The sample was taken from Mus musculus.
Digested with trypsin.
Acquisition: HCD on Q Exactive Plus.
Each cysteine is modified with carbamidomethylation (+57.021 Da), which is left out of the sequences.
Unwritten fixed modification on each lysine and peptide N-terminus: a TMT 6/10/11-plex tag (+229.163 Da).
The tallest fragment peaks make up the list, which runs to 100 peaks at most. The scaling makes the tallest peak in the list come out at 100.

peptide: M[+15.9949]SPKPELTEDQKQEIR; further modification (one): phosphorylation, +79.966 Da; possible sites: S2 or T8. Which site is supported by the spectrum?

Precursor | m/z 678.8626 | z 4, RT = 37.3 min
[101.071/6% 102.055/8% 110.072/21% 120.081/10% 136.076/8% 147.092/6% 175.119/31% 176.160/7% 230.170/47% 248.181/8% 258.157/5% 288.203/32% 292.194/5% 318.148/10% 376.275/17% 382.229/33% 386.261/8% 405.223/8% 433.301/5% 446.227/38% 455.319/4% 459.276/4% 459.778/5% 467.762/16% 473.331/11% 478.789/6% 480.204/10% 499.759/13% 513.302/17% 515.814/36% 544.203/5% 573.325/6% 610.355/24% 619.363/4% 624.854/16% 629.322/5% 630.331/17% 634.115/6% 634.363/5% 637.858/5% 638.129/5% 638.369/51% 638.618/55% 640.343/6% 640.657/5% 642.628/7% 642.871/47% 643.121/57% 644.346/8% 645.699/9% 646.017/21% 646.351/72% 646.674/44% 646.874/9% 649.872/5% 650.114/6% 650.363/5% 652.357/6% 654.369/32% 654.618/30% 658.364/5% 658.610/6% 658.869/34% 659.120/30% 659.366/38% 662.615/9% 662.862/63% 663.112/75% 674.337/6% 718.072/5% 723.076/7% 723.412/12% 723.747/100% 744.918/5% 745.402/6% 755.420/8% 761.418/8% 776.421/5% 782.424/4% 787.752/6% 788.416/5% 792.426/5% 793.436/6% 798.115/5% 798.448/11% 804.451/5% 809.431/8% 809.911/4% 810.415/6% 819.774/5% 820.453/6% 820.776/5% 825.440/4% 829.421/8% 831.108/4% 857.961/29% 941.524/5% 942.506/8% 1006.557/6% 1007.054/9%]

S2 is the site: M[+15.9949]S[+79.9663]PKPELTEDQKQEIR. What is seen for b4++ at 499.759, y14+++ at 723.747 and y12++ at 857.961 fits S2 and does not fit T8.

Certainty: 0.99
Assigned peaks:
ion	m/z
imm(Q)	101.071
imm(E)	102.055
y1	175.119
cleaved tag	230.170
y2	288.203
b2-H3PO4	446.227
b2-CH4SO	480.204
b4++	499.759
y6++	515.814
b2	544.203
y7++	573.325
precursor-H3PO4++++	654.369
precursor-H3PO4++++ isotope	654.618
precursor-CH4SO++++	662.862
precursor-CH4SO++++ isotope	663.112
y14+++	723.747
y10++	744.918
y11++	809.431
y12++	857.961